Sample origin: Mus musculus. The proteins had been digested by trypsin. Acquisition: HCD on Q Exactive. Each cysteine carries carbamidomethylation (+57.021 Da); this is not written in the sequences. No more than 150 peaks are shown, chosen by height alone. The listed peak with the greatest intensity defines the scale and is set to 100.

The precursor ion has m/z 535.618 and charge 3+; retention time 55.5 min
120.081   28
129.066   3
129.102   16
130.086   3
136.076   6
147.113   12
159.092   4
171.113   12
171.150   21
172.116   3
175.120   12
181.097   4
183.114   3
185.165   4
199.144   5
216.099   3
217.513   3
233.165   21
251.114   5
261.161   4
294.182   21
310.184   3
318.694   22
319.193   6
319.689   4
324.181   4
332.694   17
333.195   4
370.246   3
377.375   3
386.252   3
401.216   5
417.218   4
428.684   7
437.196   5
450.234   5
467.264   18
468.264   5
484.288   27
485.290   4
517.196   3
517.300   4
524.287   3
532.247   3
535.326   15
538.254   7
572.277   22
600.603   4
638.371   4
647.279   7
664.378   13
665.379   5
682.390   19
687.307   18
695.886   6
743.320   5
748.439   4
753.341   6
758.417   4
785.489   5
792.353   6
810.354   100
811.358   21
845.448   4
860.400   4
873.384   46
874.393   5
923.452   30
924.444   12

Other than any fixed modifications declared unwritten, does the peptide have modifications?
Nope.

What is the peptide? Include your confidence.
KQINPTLGSQEDFK, 99%

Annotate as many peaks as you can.
810.354 -> y7+, 923.452 -> y8+, 120.081 -> imm F, 484.288 -> b4+, 294.182 -> y2+, 811.358 -> y7+ iso1, 682.390 -> b6+, 467.264 -> b4-NH3+, 332.694 -> b6-H2O++, 129.102 -> y1-H2O+, 664.378 -> b6-H2O+, 171.113 -> LG internal, 147.113 -> y1+, 538.254 -> y4+, 792.353 -> y7-H2O+, 753.341 -> y6+, 450.234 -> y12+++, 468.264 -> b4-NH3+ iso1, 665.379 -> b6-H2O+ iso1, 485.290 -> b4+ iso1, 333.195 -> b6-H2O++ iso1, 216.099 -> SQ internal, 370.246 -> b3+, 172.116 -> LG internal iso1, 130.086 -> y1-NH3+